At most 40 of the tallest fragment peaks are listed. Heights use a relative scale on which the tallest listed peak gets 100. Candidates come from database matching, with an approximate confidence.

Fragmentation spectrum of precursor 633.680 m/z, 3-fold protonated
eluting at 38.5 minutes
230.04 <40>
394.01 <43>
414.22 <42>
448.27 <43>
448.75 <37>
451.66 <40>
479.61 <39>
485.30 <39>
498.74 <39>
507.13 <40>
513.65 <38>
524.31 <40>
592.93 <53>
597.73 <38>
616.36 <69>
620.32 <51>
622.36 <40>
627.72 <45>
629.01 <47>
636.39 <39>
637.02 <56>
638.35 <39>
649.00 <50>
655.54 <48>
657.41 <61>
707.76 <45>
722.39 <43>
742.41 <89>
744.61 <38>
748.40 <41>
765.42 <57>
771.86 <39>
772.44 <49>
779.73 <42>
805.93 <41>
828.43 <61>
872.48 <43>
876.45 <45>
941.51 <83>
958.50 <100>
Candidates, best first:
  SGIVRNNSLWDKLIFH	0.90
PTMs: none; Chemical formula: C87H135N25O23; Calculated mass: 1898.0163 Da; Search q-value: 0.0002; Protein match: Long-chain-fatty-acid--CoA ligase 1 (Acsl1, P41216); Protein positions: 404-419; Taxon: Mus musculus; Observed mass: 1898.018 Da
Ion assignments: y5 657.41, y6 +D 772.44, y7 +W 958.50, b8 828.43, b9 +L 941.51, b13++ 742.41, b15++ +IF 872.48

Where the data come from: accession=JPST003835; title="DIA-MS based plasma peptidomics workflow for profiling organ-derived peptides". The biological material was derived from Mus musculus. Sample details: material: liver; extract: endogenous peptide extract. No protease digestion was performed before the peptides were measured. Instrument: timsTOF HT.